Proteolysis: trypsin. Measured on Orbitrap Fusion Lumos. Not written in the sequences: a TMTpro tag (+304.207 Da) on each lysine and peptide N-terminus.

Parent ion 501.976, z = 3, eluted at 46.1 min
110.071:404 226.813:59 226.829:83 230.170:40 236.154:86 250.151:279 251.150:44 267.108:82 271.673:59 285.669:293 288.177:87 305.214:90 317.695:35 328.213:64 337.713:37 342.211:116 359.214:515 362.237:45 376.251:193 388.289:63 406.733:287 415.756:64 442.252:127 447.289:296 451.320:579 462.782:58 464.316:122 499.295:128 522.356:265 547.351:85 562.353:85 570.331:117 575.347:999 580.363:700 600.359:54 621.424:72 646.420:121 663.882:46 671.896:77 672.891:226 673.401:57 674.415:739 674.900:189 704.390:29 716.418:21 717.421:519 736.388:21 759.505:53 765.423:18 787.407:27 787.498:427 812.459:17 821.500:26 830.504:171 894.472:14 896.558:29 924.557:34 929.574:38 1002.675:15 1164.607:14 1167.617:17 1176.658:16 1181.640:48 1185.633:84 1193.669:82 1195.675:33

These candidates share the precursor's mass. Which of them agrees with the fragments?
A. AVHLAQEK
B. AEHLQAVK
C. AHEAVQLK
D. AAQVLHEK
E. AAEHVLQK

AAQVLHEK, candidate D. b and y ions matched: 5 for A, 4 for B, 4 for C, 14 for D and 5 for E.

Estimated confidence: 99%
Ions assigned: 110.071 is Imm-H, 251.150 is internal-LH, 267.108 is internal-HE, 305.214 is intact tag, 359.214 is y3^2+, 376.251 is b1, 415.756 is y4^2+, 447.289 is b2, 451.320 is y1, 462.782 is b6^2+, 547.351 is a3, 562.353 is y2-18, 575.347 is b3, 580.363 is y2, 646.420 is a4, 674.415 is b4, 717.421 is y3, 759.505 is a5, 787.498 is b5, 830.504 is y4, 896.558 is a6, 924.557 is b6, 929.574 is y5